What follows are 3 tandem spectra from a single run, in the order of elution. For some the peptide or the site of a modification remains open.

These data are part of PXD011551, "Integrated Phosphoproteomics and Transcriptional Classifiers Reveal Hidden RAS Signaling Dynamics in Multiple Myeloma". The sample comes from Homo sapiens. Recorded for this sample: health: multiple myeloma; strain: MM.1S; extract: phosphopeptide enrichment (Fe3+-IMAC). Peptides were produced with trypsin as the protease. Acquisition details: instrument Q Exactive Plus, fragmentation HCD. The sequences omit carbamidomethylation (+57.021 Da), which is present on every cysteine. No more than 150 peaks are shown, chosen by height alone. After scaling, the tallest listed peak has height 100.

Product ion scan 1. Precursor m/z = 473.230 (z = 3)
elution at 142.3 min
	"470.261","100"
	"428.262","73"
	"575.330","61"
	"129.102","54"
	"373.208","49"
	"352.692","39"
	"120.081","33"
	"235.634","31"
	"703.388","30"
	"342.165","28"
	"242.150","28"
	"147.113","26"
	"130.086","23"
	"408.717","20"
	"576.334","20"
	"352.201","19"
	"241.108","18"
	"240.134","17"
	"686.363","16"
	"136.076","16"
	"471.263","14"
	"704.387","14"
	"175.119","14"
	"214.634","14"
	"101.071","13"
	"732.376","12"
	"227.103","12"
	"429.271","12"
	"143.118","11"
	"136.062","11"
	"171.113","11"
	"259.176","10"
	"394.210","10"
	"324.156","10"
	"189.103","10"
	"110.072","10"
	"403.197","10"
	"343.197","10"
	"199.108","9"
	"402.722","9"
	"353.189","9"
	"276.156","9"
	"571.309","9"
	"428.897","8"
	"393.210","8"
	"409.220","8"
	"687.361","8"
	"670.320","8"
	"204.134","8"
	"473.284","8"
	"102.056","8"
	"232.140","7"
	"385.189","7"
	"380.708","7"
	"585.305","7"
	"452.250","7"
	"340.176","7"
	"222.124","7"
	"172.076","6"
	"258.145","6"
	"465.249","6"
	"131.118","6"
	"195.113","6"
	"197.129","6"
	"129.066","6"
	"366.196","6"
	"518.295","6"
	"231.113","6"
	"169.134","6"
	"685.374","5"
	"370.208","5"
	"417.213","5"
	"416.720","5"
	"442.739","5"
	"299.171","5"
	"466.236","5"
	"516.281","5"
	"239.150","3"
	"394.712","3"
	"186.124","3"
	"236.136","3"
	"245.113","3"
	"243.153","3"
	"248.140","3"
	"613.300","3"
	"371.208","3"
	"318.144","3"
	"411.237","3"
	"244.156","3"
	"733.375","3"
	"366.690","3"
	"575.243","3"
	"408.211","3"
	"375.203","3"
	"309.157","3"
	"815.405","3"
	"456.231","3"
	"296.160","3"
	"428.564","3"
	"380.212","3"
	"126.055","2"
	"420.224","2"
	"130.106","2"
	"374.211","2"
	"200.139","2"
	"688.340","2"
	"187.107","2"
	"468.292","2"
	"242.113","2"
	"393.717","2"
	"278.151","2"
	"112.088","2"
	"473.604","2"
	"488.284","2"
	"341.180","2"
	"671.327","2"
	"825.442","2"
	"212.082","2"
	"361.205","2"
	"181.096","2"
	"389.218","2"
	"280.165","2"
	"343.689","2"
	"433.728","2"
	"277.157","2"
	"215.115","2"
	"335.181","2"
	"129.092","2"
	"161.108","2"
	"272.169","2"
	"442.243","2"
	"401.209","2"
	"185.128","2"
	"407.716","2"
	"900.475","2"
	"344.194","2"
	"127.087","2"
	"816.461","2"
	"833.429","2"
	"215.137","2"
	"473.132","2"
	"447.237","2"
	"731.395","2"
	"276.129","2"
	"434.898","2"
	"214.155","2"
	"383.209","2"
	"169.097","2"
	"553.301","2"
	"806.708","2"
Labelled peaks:
147.113: y1
276.156: y2
373.208: y3
187.107: y3++
470.261: y4
235.634: y4++
571.309: y5
420.224: b3
129.102: y1-H2O
130.086: y1-NH3
258.145: y2-H2O
452.250: y4-H2O
553.301: y5-H2O
900.475: y8-H3PO4
239.150: b2-H2O
240.134: b2-NH3
120.081: b2-H2O++
403.197: b3-NH3
516.281: b4-NH3
375.203: b6-H3PO4++
101.071: a1
278.151: internal-TPP-H2O
296.160: internal-TPP
324.156: internal-PPE
102.056: immonium E
136.076: immonium Y
130.106: y1-H2O 13C
236.136: y4++ 13C
277.157: y2 13C
374.211: y3 13C
471.263: y4 13C
Sequences that fit:
1. QKYLS[+79.9663]FTPPEK (99%)

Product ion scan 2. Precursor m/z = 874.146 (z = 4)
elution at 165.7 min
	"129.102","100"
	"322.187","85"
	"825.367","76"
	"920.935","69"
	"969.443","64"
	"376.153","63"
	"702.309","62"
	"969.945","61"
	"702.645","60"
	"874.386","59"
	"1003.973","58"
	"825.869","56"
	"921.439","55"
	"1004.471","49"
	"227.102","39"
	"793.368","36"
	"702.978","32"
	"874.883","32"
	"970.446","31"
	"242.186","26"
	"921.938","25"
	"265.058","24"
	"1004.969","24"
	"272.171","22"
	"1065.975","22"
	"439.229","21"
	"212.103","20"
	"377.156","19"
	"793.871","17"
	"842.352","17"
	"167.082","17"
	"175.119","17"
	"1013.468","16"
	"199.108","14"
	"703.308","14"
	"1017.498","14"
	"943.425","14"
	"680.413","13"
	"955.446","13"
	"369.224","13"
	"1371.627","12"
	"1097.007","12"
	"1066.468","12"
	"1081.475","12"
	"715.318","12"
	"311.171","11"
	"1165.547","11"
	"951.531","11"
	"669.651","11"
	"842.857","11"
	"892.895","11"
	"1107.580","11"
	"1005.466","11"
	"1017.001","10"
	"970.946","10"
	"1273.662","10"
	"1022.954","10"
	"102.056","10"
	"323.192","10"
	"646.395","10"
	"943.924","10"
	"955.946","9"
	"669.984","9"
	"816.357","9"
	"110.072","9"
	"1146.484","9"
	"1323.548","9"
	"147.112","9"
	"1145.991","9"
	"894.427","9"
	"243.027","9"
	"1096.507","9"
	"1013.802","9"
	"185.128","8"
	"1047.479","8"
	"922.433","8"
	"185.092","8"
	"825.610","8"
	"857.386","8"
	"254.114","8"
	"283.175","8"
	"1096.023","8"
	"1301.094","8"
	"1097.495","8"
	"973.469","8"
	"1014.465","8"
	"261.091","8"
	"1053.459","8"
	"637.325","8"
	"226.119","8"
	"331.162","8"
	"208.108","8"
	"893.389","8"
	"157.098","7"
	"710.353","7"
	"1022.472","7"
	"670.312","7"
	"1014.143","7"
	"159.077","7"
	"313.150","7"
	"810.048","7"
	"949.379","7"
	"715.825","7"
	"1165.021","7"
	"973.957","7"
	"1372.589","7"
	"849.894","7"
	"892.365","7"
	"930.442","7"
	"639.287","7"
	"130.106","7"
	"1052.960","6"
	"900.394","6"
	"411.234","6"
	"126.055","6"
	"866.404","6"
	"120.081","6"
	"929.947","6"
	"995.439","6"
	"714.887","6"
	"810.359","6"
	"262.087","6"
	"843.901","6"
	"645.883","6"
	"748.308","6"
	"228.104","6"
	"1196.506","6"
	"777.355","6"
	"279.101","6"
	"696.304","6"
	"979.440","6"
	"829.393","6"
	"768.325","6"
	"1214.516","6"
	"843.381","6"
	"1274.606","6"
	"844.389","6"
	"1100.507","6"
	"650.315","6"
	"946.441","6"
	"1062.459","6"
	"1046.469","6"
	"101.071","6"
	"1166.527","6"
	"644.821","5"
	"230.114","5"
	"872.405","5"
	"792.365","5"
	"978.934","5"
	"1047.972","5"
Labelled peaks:
175.119: y1
322.187: y2
639.287: y5
768.325: y6
1081.475: y9
715.318: y13++
793.368: y14++
872.405: y16++
920.935: y17++
1052.960: y19++
702.309: y19+++
242.186: b2
680.413: b8
951.531: b11
866.404: b27+++
376.153: y6-NH3++
955.446: y18-H3PO4++
995.439: y18-H2O++
1003.973: y19-H3PO4++
1047.479: y20-H3PO4++
1096.023: y21-H3PO4++
1107.580: b13-H3PO4
1371.627: b15-H2O
1372.589: b15-NH3
212.103: internal-PGG
226.119: internal-GAP
283.175: internal-KPG
311.171: internal-PGGV
313.150: internal-GAPS
439.229: internal-PGGVGA
102.056: immonium E
120.081: immonium F
323.192: y2 13C
702.645: y19+++ 13C
702.978: y19+++ 13C2
703.308: y19+++ 13C3
715.825: y13++ 13C
793.871: y14++ 13C
921.439: y17++ 13C
921.938: y17++ 13C2
922.433: y17++ 13C3
955.946: y18-H3PO4++ 13C
1004.471: y19-H3PO4++ 13C
1004.969: y19-H3PO4++ 13C2
1005.466: y19-H3PO4++ 13C3
1047.972: y20-H3PO4++ 13C
1053.459: y19++ 13C
Sequences that fit:
1. LKPGGVGAPSSSS[+79.9663]PSPS[+79.9663]PSARPGPPPSEEAMDFR (35%)
2. LKPGGVGAPSSS[+79.9663]SPSPS[+79.9663]PSARPGPPPSEEAMDFR (20%)
3. LKPGGVGAPS[+79.9663]SSSPSPS[+79.9663]PSARPGPPPSEEAMDFR (20%)
4. LKPGGVGAPSS[+79.9663]SSPSPS[+79.9663]PSARPGPPPSEEAMDFR (10%)
The peaks do not settle the modification site.

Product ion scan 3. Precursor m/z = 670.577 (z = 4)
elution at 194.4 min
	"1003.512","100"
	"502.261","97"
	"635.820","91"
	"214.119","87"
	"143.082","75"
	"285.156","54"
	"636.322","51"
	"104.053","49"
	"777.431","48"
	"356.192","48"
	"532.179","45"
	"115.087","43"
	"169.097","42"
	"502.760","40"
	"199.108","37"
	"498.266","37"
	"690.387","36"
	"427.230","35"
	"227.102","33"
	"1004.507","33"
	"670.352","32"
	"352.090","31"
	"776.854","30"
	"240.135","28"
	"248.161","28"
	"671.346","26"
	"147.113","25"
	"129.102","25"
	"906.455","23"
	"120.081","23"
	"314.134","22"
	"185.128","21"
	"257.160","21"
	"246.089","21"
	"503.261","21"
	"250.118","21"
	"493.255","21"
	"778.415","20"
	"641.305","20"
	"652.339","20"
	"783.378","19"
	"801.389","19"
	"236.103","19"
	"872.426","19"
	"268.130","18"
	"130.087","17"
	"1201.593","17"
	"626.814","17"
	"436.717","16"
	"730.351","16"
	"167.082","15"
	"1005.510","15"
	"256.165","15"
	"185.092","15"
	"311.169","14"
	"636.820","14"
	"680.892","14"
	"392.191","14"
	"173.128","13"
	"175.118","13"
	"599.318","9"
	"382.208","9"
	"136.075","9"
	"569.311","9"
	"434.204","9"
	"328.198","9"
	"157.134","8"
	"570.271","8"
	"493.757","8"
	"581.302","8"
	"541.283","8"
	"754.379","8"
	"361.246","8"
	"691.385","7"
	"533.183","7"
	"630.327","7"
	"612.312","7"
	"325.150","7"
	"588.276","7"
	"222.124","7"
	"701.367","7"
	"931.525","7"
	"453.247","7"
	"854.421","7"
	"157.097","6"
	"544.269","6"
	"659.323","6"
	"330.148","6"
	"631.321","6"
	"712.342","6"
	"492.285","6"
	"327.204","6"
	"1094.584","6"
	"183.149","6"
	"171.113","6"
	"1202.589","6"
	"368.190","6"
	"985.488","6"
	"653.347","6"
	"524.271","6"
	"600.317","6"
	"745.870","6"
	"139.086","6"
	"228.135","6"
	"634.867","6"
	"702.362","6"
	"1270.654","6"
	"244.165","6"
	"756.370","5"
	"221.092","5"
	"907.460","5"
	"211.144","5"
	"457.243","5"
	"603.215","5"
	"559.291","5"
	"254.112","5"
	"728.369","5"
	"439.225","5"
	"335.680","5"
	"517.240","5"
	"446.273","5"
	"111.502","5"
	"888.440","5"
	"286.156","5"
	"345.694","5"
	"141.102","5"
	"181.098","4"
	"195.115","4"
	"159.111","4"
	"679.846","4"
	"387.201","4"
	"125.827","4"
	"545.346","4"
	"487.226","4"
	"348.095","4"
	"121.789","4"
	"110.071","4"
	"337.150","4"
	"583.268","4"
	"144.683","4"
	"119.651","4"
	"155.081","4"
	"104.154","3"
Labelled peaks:
147.113: y1
248.161: y2
361.246: y3
492.285: y4
690.387: y6
345.694: y6++
906.455: y8
1003.512: y9
502.261: y9++
776.854: y14++
143.082: b2
214.119: b3
285.156: b4
356.192: b5
427.230: b6
498.266: b7
569.311: b8
801.389: b10
872.426: b11
129.102: y1-H2O
130.087: y1-NH3
888.440: y8-H2O
493.255: y9-H2O++
635.820: y12-H3PO4++
652.339: b9-H2O
783.378: b10-H2O
854.421: b11-H2O
115.087: a2
257.160: a4
328.198: a5
141.102: internal-AP-CO
157.097: internal-PS-CO
157.134: internal-AL-CO
167.082: internal-PS-H2O
169.097: internal-AP
171.113: internal-PT-CO
181.098: internal-PT-H2O
185.092: internal-PS
185.128: internal-AL
199.108: internal-PT
227.102: internal-PE
240.135: internal-AAP
256.165: internal-ALA
314.134: internal-PES
327.204: internal-ALAA
330.148: internal-PTM
104.053: immonium M
286.156: b4 13C
493.757: y9-H2O++ 13C
502.760: y9++ 13C
503.261: y9++ 13C2
636.322: y12-H3PO4++ 13C
636.820: y12-H3PO4++ 13C2
653.347: b9-H2O 13C
691.385: y6 13C
907.460: y8 13C
1004.507: y9 13C
1005.510: y9 13C2
Sequences that fit:
1. AAAAAAAATMALAAPSSPT[+79.9663]PESPTMLTK (50%)
2. AAAAAAAATMALAAPSS[+79.9663]PTPESPTMLTK (45%)
The peaks do not settle the modification site.